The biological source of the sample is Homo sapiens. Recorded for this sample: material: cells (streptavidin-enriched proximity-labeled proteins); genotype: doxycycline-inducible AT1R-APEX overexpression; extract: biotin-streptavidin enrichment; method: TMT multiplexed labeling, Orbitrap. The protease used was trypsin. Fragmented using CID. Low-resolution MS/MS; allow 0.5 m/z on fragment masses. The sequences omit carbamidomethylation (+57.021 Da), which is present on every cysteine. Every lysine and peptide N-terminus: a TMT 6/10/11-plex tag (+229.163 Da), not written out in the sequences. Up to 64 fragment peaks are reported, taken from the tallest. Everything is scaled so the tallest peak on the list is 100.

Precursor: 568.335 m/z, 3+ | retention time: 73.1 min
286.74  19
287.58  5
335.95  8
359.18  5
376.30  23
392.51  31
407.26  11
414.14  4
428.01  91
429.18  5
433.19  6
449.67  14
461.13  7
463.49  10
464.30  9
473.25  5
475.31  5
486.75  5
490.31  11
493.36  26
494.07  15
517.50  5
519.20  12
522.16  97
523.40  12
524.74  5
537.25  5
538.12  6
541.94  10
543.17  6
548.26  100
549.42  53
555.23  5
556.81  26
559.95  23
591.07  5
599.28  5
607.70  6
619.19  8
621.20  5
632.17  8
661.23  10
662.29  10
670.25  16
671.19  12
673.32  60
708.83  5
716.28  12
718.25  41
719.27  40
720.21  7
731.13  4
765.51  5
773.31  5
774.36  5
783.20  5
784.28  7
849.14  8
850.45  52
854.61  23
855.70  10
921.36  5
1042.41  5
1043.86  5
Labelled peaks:
* 548.26 = y4
* 661.23 = y5
* 718.25 = y6
* 849.14 = y7
* 670.25 = b4
* 428.01 = b6++
* 493.36 = b7++
* 1042.41 = b8
* 522.16 = b8++
* 433.19 = y3-H2O
Ranking:
#1 AQLQIAMGIPLYR (confidence 99%)
Calculated mass: 1701.9803 Da
Bond coverage: 5 of 12
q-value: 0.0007
Source protein: Acetyl-CoA carboxylase 1 (ACACA, Q13085)
Location: 460-472
Peptide ends: one end was not made by the enzyme
Order taken from the database: A1-Q4, I5-A6, P10-R13